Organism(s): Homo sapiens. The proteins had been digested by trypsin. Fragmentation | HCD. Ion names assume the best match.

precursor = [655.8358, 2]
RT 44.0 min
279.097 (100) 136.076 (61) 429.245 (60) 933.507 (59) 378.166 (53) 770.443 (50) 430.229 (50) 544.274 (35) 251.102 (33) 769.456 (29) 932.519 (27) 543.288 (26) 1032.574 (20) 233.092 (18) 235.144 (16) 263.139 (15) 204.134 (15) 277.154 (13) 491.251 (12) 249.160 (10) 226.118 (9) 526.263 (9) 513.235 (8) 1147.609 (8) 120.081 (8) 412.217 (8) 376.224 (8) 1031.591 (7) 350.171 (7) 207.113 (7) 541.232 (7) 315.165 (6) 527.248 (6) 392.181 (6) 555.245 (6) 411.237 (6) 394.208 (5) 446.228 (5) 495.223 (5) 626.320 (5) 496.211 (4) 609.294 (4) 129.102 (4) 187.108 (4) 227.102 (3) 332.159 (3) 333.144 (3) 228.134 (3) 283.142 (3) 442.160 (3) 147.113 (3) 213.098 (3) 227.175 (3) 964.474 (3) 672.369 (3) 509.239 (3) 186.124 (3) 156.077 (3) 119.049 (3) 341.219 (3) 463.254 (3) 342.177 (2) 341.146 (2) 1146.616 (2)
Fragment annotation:
* 147.113 = y1 +K
* 204.134 = y2 +G
* 429.245 = y4 +PQ
* 544.274 = y5 +N(+0.98)
* 770.443 = y7 +LI
* 933.507 = y8 +Y
* 1032.574 = y9 +V
* 1147.609 = y10 +D
* 279.097 = b2 +YD
* 378.166 = b3 +V
* 541.232 = b4 +Y
* 129.102 = y1-H2O
* 186.124 = y2-H2O
* 187.108 = y2-NH3
* 315.165 = y3-NH3
* 411.237 = y4-H2O
* 412.217 = y4-NH3
* 527.248 = y5-NH3
* 251.102 = a2
* 350.171 = a3
* 513.235 = a4
* 226.118 = int PQ
* 227.175 = int LI
* 235.144 = int VY-CO
* 249.160 = int YL-CO
* 263.139 = int VY
* 277.154 = int YL
* 283.142 = int PQG
* 341.146 = int N(+0.98)PQ
* 376.224 = int VYL
* 491.251 = int DVYL
* 136.076 = Imm-Y
ID: YDVYLIN(+0.98)PQGK [85%]; YDVYLINPQ(+0.98)GK [10%]
Localization is not certain.
Modifications: deamidation on N7
Formula: C61H91N13O19
Calculated monoisotopic mass: 1309.6554 Da
Explained intensity: 71%
Bond coverage: 8 of 10
From protein: Methyl-CpG-binding protein 2 (MECP2, P51608)
Location: 120-130
Order not shown by the fragments: P8-Q9